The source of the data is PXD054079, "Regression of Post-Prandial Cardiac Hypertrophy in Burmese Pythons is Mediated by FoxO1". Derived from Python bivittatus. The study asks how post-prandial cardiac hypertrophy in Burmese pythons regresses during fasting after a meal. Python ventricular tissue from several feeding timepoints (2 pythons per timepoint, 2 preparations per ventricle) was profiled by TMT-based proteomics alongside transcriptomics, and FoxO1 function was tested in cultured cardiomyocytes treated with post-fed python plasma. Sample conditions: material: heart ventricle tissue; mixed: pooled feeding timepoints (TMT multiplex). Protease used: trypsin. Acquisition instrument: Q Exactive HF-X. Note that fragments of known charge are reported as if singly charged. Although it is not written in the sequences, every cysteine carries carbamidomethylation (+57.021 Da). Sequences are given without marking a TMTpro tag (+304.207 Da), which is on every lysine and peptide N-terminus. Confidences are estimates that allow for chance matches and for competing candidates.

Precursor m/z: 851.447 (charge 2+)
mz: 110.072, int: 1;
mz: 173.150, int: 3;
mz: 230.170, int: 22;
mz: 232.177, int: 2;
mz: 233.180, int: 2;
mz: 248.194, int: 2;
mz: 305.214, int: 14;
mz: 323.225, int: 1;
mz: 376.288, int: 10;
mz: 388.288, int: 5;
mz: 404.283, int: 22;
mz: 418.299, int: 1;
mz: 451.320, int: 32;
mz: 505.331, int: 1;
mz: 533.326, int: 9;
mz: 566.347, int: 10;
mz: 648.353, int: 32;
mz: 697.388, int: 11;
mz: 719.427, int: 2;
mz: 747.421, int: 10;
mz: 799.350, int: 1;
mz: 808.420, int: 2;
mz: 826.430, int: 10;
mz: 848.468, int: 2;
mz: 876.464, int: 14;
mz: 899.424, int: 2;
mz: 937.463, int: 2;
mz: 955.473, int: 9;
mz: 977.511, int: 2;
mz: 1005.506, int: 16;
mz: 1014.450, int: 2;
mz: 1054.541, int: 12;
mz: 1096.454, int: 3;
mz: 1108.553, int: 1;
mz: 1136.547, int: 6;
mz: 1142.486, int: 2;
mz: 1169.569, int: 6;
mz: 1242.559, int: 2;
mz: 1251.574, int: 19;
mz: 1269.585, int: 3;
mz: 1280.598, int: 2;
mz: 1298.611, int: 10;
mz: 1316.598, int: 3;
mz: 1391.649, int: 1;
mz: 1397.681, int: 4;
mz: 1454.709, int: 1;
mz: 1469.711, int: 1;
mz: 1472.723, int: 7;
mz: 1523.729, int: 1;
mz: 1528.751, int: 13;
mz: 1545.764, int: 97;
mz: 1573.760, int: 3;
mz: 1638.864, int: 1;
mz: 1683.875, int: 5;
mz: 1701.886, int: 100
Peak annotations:
451.32,y1 +K
566.35,y2 +D
697.39,y3 +M
826.43,y4 +E
955.47,y5 +E
1054.54,y6 +V
1169.57,y7 +D
1298.61,y8 +E
404.28,b1 +V
533.33,b2 +E
648.35,b3 +D
747.42,b4 +V
876.46,b5 +E
1005.51,b6 +E
1136.55,b7 +M
1251.57,b8 +D
808.42,y4-H2O
937.46,y5-H2O
1280.60,y8-H2O
376.29,a1
505.33,a2
719.43,a4
848.47,a5
977.51,a6
1108.55,a7
1701.89,parent
305.21,cleaved tag
Assignment: VEDVEEMDK (secure, 99%)
Modifications: only the fixed ones; Formula: C60[13C]14H122N12[15N]4O26S; Monoisotopic mass: 1700.8788 Da; Cleavages seen: 8 of 8; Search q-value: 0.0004; Neutral mass: 1700.879 Da; Residues whose order the peaks leave open: none